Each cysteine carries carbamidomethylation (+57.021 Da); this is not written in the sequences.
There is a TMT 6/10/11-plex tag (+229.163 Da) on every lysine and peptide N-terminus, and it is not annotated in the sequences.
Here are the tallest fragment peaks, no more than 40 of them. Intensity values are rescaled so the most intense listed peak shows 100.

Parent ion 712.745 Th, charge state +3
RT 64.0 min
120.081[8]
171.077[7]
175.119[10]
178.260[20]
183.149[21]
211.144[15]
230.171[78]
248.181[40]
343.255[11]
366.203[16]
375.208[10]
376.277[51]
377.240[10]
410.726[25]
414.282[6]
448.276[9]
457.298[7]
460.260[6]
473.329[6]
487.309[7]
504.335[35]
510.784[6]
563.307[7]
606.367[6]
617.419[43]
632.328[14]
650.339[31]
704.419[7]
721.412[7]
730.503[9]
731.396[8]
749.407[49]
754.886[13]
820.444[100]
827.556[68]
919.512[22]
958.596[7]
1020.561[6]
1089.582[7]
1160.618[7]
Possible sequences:
#1 TMTSVAVTSAMPIIQK, very high, 99%
Molecular formula: C88[13C]8H168N20[15N]2O27S2
Theoretical neutral mass: 2135.2100 Da
Share of listed intensity explained: 73%
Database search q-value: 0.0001
From protein: Perilipin (Plin2, G3IKA3)
Location: 56-71
Taxon: Cricetulus griseus
Residues whose order the peaks leave open: T1-T3, S9-A10
Interpreted peaks: 183.149: int PI-CO | 211.144: int PI | 230.171: tag ion | 376.277: y1+ | 414.282: y5++ | 487.309: y2-NH3+ | 504.335: y2+ | 563.307: b3+ | 617.419: y3+ | 632.328: b4-H2O+ | 650.339: b4+ | 721.412: a5+ | 730.503: y4+ | 731.396: b5-H2O+ | 749.407: b5+ | 820.444: b6+ | 827.556: y5+ | 919.512: b7+ | 958.596: y6+ | 1020.561: b8+ | 1089.582: b9-H2O+ | 1160.618: b10-H2O+

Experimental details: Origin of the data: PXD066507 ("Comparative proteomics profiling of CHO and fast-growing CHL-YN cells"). Sample species: Cricetulus griseus. Recorded for this sample: tmt channels: CHO-K1-IgG cells, CHL-YN-IgG cells, lung tissue (triplicates); fraction: 24. Proteins were subjected to digestion with trypsin. Instrument: Orbitrap Fusion Lumos; fragmentation: HCD.